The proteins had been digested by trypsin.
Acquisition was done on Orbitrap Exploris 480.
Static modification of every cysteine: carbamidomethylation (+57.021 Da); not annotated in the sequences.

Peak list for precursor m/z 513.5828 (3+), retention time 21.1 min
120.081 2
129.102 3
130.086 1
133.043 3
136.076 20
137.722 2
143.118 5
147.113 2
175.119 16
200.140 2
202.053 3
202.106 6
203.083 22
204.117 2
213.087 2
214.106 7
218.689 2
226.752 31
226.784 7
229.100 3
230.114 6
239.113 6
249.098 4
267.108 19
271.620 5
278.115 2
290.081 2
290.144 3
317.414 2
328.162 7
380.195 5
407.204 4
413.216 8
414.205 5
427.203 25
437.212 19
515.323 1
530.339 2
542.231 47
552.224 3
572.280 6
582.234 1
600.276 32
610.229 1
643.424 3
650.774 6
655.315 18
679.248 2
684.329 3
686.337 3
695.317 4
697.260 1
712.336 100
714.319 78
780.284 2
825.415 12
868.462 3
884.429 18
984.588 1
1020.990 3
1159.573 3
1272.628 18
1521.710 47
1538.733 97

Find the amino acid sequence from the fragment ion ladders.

A precursor at m/z 513.5828 with charge 3+ means a neutral mass of 1537.727 Da.

Starting from water plus a proton (19.018), the y series reads from the C-terminus:
y1 175.119: +156.101 = R
y2 290.144: +115.025 = D
y3 427.203: +137.059 = H
y4 542.231: +115.028 = D
y5 655.315: +113.084 = L/I
y6 712.336: +57.021 = G
y7 825.415: +113.079 = L/I
y? 1272.628: +447.213 = a stretch that the mass alone does not identify
From the last y ion to the whole peptide (MH+): 266.11 = perhaps E + H (order unknown)

b ions: N-terminus first, starting mass one proton (1.007):
b2 267.108: +266.101 = perhaps E + H (order unknown)
b3 380.195: +113.087 = L/I
b4 437.212: +57.017 = G
b5 600.276: +163.064 = Y
b6 714.319: +114.043 = N
b8 884.429: +170.110 = perhaps A + V, or G + L/I (order unknown)

From these steps alone: [266.101]LGYNLGLDHDR. L is written for L/I.

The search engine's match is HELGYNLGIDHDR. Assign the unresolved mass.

266.101: HE, 266.102 by calculation
Whole peptide: calculated 1537.727 Da, measured 1537.727.

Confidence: high, 99%
Peaks accounted for: 136.08 = imm(Y), 175.12 = y1, 214.11 = y3 2+, 239.11 = a2, 249.10 = b2-H2O, 267.11 = b2, 271.62 = y4 2+, 278.12 = int YN, 290.14 = y2, 328.16 = y5 2+, 380.20 = b3, 413.22 = y7 2+, 414.21 = b7 2+, 427.20 = y3, 437.21 = b4, 542.23 = y4, 572.28 = a5, 600.28 = b5, 655.32 = y5, 695.32 = y6-NH3, 712.34 = y6, 714.32 = b6, 825.42 = y7, 884.43 = b8, 1272.63 = y11, 1538.73 = precursor